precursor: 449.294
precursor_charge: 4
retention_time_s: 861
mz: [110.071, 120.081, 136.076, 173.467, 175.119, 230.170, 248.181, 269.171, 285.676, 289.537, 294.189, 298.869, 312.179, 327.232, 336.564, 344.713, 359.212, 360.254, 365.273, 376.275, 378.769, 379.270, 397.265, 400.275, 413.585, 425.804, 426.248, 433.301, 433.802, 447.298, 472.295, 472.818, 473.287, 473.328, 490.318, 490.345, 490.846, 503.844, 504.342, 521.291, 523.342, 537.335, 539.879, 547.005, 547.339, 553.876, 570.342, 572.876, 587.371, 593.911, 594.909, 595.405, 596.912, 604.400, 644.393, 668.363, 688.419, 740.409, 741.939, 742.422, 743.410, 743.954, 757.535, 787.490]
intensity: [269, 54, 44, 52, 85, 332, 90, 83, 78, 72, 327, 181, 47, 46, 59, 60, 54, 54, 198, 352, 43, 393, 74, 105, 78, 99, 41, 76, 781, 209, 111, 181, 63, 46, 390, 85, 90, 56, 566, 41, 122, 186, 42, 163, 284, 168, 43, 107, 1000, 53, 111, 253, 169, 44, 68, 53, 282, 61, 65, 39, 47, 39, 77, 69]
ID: [TMT6plex]-K[TMT6plex]GIHIVTPNK[TMT6plex]
Confidence: 0.99
PTMs: a TMT 6/10/11-plex tag on the N-terminus, a TMT 6/10/11-plex tag on K1 and a TMT 6/10/11-plex tag on K10
Molecular formula: C74[13C]12H147N18[15N]3O19
Bonds covered: 7 of 9
Protein's organism: Chaetomium thermophilum
Observed mass: 1793.147 Da
Stretches of unproven order: K1-I3
Ions assigned:
376.275 y_1
490.318 y_2
587.371 y_3
294.189 y_3++
688.419 y_4
344.713 y_4++
787.490 y_5
757.535 b_3
379.270 b_3++
298.869 b_4+++
504.342 b_5++
336.564 b_5+++
553.876 b_6++
604.400 b_7++
473.287 y_2-NH3
570.342 y_3-NH3
285.676 y_3-NH3++
110.071 immonium H
230.170 cleaved tag

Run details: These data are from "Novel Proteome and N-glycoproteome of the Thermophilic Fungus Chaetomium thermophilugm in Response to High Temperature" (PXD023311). organism=Thermochaetoides thermophila. The sample: strain: CGMCC 3.17990; material: mycelium; medium: CCM medium; time: 3 days growth; temperature: 30, 50 and 55 °C mixed in one TMT set; fraction: 15. The protein sample was treated with trypsin for digestion. Which instrument and fragmentation? Q Exactive Plus and HCD.